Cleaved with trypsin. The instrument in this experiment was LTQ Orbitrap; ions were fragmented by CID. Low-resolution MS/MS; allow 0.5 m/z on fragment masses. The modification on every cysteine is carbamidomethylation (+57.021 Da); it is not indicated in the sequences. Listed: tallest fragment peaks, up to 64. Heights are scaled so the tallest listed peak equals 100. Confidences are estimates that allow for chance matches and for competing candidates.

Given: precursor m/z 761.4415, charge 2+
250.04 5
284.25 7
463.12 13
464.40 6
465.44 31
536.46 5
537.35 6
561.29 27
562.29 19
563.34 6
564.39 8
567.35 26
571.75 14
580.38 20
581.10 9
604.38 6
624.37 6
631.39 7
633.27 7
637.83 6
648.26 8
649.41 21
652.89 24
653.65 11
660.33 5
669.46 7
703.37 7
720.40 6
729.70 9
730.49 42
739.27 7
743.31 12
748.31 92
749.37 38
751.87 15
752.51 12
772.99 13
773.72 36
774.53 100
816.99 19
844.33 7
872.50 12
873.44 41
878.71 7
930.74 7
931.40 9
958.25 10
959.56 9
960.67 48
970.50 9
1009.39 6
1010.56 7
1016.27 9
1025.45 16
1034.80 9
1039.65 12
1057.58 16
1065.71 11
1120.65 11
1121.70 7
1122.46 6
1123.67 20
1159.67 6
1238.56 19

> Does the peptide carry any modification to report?
Yes, specifically a SILAC label on K14.

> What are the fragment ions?
mz,ion
250.04,y2+ +VK[+4.0251]
465.44,y4+ +TN
564.39,y5+ +V
774.53,y7+ +PL
873.44,y8+ +V
960.67,y9+ +S
1123.67,y10+ +Y
1238.56,y11+ +D
669.46,y12++ +V
284.25,b3+ +LAV
649.41,b6+ +DYS
748.31,b7+ +V
1057.58,b10+ +PLV
631.39,b6-H2O+
730.49,b7-H2O+
1039.65,b10-H2O+
720.40,a7+
752.51,precursor-H2O++
749.37,b7+ M+1

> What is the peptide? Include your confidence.
LAVDYSVPLVTNVK[+4.0251]
How sure: 99%

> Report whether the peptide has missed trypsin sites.
Zero.

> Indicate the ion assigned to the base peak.
The m/z 774.53 peak is y7+, meaning the last 7 residues (PLVTNVK), charge 1+.

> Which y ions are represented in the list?
y2, y4, y5, y7, y8, y9, y10, y11 and y12.

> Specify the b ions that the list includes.
b3, b6, b7 and b10.